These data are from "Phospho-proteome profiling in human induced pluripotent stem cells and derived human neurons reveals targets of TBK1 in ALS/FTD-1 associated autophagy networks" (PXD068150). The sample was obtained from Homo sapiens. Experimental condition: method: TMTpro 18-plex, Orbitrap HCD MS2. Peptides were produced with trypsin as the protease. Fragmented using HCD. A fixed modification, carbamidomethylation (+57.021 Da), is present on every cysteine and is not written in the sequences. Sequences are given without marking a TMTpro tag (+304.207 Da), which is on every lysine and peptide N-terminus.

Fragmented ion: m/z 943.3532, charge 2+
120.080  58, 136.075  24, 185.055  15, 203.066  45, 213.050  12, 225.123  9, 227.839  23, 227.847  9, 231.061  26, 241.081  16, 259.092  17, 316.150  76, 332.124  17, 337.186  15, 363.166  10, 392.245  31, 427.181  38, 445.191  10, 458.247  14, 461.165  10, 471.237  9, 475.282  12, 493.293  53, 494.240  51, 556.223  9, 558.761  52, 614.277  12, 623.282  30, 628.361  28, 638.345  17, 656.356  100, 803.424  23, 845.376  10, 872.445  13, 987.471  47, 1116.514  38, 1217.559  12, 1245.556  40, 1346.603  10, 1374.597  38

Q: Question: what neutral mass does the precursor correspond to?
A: First m/z − 1.00728, then × 2: 1884.692 Da.

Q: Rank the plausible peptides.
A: STYFS[Phospho]DEEELS[Phospho]D
P(correct): 99%
Other contenders: nothing close

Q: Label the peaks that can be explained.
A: 120.080: Imm-F | 136.075: Imm-Y | 203.066: y2-H3PO4 | 241.081: int. EE-H2O | 259.092: int. EE | 316.150: y3-H3PO4 | 392.245: b1 | 445.191: y4-H3PO4 | 475.282: b2-H2O | 493.293: b2 | 628.361: a3 | 638.345: b3-H2O | 656.356: b3 | 803.424: b4 | 872.445: b5-H3PO4 | 987.471: b6-H3PO4 | 1116.514: b7-H3PO4 | 1245.556: b8-H3PO4 | 1374.597: b9-H3PO4

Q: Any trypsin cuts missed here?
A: None.

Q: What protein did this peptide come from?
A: Zinc finger CCHC-type and RNA-binding motif-containing protein 1 (ZCRB1, Q8TBF4), residues 206 to 217.

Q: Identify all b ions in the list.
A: b1, b2, b3 and b4.

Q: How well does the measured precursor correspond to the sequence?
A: The deviation from the calculated m/z of 943.3531 is +0.1 ppm.